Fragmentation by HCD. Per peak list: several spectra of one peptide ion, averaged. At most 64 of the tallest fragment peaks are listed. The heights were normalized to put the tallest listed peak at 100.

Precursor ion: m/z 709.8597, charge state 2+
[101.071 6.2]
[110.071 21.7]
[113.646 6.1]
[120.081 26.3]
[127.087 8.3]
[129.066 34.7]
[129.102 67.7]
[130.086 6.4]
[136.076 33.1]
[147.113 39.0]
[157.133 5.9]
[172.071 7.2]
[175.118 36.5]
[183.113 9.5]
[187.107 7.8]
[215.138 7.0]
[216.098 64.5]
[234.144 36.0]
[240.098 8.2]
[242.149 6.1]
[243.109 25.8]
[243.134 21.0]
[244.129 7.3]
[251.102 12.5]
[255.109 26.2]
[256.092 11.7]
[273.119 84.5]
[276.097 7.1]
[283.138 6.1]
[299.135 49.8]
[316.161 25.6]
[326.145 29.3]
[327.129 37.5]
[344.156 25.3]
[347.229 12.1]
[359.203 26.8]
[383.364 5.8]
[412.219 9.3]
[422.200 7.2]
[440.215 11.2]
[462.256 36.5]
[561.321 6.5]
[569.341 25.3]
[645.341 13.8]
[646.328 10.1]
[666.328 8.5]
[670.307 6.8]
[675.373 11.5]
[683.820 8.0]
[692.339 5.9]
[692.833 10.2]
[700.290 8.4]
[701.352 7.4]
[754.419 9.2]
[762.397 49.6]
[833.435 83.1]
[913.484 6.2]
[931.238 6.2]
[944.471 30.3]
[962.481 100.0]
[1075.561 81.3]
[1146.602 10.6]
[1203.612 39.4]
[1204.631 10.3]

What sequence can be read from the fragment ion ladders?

The precursor ion at m/z 709.8597 carries charge 2+, so its neutral mass is 1417.705 Da.

y-ion ladder, read starting at the C-terminus, from H2O plus a proton (19.018):
y1 147.113: +128.095 = K
y2 234.144: +87.031 = S
y3 347.229: +113.085 = L/I
y4 462.256: +115.027 = D
y5 561.321: +99.065 = V
y6 675.373: +114.052 = N
y7 762.397: +87.024 = S
y8 833.435: +71.038 = A
y9 962.481: +129.046 = E
y10 1075.561: +113.080 = L/I
y11 1146.602: +71.041 = A
y12 1203.612: +57.010 = G
Last y -> MH+ (whole peptide): 215.10 = maybe N + T, or Q + S; order not shown

b-ion series, N-terminus onward, starting at 1.007 (a proton):
b2 216.098: +215.091 = maybe N + T, or Q + S; order not shown
b3 273.119: +57.021 = G
b4 344.156: +71.037 = A

Partial sequence: <215.091>GALEASNVDLSK. L is written for L/I.

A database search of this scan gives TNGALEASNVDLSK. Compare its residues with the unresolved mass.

TN accounts for the 215.091 gap (calc. 215.091).
The whole peptide comes to 1417.705 Da, against 1417.705 measured.

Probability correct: 99%
Fragment assignments: 101.071 GA-CO internal, 129.066 GA internal, 129.102 y1-H2O, 130.086 y1-NH3, 147.113 y1, 172.071 NG internal, 215.138 LE-CO internal, 216.098 b2, 234.144 y2, 242.149 GAL internal, 243.109 NGA internal, 243.134 LE internal, 255.109 b3-H2O, 256.092 b3-NH3, 273.119 b3, 316.161 a4, 326.145 b4-H2O, 327.129 b4-NH3, 344.156 b4, 347.229 y3, 440.215 b5-NH3, 462.256 y4, 561.321 y5, 675.373 y6, 701.352 p-NH3++, 762.397 y7, 833.435 y8, 944.471 y9-H2O, 962.481 y9, 1075.561 y10, 1146.602 y11, 1203.612 y12, 1204.631 y12 isotope